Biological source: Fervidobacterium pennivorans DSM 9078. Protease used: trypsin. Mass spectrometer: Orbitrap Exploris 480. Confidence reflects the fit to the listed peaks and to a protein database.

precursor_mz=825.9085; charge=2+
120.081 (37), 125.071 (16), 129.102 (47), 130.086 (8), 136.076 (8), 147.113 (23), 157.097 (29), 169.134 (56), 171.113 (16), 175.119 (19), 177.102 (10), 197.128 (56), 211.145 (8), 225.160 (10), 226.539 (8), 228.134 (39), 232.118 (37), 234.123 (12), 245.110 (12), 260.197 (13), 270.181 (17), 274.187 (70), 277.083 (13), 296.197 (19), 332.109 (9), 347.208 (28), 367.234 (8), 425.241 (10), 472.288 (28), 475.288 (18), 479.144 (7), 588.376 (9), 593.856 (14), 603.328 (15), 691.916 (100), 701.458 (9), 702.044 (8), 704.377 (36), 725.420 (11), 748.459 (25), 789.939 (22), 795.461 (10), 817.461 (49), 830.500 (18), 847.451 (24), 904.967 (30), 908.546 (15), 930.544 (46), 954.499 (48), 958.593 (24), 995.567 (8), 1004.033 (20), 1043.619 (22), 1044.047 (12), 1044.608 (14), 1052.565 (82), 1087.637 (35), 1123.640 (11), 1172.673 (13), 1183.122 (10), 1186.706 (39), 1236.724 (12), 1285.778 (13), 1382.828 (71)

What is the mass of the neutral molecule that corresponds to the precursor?
M = (m/z − 1.00728) × 2 = 1649.802 Da.

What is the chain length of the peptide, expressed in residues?
14 residues long.

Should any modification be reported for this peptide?
Yes. Modification list: oxidation on M4.

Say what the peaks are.
175.12 [y1] | 472.29 [y4] | 603.33 [y5] | 704.38 [y6] | 817.46 [y7] | 930.54 [y8] | 1172.67 [y10] | 332.11 [b3] | 479.14 [b4]

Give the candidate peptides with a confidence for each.
SDEM(+15.99)ELLLTMPISR
Assignment confidence: 0.99

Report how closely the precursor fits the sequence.
Taking 825.9075 as the calculated m/z, the error equals +1.2 ppm.

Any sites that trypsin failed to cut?
No missed cleavages.

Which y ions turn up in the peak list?
y1, y4, y5, y6, y7, y8 and y10.

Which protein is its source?
Permease (DUF2074) (Ferpe_0802, H9UBM5), residues 103 to 116.